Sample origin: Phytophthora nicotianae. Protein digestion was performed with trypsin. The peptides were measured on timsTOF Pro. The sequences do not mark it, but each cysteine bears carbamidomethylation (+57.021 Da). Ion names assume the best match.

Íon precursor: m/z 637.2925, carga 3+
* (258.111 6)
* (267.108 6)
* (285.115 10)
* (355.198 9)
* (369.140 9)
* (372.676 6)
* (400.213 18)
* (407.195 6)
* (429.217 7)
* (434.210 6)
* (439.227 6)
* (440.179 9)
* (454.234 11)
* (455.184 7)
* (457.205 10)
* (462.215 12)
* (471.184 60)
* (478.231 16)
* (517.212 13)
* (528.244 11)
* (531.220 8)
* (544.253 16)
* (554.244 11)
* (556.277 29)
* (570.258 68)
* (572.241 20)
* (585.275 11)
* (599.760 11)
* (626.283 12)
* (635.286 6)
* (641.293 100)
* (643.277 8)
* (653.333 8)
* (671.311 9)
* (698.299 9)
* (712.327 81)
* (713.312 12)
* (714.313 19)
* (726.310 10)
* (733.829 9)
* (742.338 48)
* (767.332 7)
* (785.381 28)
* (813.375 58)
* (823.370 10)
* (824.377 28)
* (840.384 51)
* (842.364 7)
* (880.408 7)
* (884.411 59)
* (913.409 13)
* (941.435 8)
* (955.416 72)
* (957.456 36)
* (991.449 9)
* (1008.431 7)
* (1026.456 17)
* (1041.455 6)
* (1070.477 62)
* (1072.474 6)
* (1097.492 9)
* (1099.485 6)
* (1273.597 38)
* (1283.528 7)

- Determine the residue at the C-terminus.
  It is glutamate (E).

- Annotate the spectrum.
  285.115 → y2
471.184 → y4
570.258 → y5
641.293 → y6
712.327 → y7
840.384 → y8
955.416 → y9
1026.456 → y10
1097.492 → y11
556.277 → b6
742.338 → b8
813.375 → b9
884.411 → b10
1070.477 → b12
267.108 → y2-18
823.370 → y8-17
1008.431 → y10-18
785.381 → a9
258.111 → int(DAA)

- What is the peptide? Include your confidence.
  VDAAAQADAAADQAAVDAHE, 0.99

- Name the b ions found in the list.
  b6, b8, b9, b10 and b12.